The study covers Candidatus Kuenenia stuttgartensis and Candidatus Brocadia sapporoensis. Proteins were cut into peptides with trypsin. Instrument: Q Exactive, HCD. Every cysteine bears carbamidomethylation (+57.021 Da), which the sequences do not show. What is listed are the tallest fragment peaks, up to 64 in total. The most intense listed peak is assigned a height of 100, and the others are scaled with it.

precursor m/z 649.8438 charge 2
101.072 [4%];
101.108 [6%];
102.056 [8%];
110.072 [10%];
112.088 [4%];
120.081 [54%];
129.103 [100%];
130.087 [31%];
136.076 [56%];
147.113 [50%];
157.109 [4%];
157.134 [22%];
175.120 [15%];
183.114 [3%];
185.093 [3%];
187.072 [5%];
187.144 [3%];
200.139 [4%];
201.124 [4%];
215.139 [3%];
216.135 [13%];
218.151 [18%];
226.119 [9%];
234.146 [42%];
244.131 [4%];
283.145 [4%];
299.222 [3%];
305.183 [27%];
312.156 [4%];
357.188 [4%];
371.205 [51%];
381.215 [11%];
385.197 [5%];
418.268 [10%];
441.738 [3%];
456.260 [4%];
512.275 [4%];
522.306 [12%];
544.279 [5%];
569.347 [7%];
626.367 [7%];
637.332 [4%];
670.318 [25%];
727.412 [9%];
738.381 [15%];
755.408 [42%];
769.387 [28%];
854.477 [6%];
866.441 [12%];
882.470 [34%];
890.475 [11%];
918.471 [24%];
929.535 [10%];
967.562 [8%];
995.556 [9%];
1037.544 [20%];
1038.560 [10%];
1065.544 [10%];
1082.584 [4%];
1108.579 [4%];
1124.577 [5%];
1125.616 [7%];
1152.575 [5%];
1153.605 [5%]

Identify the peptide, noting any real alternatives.
RAEVIGEYFSK
ID confidence: very strong
Lower-ranked matches: n/a

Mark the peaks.
| m/z | ion |
|---|---|
| 129.103 | y1-H2O |
| 136.076 | imm. Y |
| 120.081 | imm. F |
| 147.113 | y1 |
| 755.408 | b7 |
| 234.146 | y2 |
| 130.087 | y1-NH3 |
| 918.471 | b8 |
| 1037.544 | a9 |
| 738.381 | b7-NH3 |
| 216.135 | y2-H2O |
| 381.215 | y3 |
| 890.475 | a8 |
| 1065.544 | b9 |
| 727.412 | a7 |
| 102.056 | imm. E |
| 569.347 | b5 |
| 626.367 | b6 |
| 101.108 | imm. K |
| 1124.577 | y10-H2O |
| 544.279 | y4 |
| 1152.575 | b10 |
| 187.072 | int. GE |
| 357.188 | b3 |
| 456.260 | b4 |
| 112.088 | imm. R-NH3 |
Likely co-fragmented peptide: RVDPSDVLISAK (2+), giving y2 218.151, y3 305.183, b3 371.205, y4 418.268, b6 670.318, b7 769.387, b8 882.470, y9 929.535, b9 995.556, b10 1082.584